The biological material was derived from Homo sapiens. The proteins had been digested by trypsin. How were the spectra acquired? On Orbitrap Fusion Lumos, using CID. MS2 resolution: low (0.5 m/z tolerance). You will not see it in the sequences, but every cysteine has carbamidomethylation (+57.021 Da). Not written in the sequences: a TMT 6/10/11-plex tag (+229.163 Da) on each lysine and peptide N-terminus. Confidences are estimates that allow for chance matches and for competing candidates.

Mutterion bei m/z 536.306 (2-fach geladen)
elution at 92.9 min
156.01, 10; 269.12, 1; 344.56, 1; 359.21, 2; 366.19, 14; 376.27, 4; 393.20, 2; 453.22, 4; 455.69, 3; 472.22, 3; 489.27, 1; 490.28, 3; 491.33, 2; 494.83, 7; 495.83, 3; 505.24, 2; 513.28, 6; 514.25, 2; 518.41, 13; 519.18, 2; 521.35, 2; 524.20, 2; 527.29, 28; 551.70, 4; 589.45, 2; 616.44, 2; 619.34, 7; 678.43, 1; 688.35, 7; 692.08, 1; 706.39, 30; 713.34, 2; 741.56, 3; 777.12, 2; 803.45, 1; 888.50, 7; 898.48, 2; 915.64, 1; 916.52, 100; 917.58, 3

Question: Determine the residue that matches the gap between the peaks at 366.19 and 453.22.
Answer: The gap amounts to 87.03; the matching residue is serine (S) at residue mass 87.03.

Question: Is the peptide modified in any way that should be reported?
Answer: Modifications to report: none.

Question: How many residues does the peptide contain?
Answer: Residues: 7.

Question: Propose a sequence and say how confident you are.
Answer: ELFSPLH
Reliability: firm, 99%

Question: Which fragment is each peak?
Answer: 156.01 y1 | 269.12 y2 | 366.19 y3 | 453.22 y4 | 472.22 b2 | 619.34 b3 | 706.39 b4 | 803.45 b5 | 916.52 b6 | 688.35 b4-H2O | 888.50 a6 | 527.29 prec-H2O^2 | 917.58 b6 iso1

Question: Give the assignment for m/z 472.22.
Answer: m/z 472.22 is assigned as b2, that is, the first 2 residues (EL), charge 1+.

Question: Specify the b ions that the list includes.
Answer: b2, b3, b4, b5 and b6.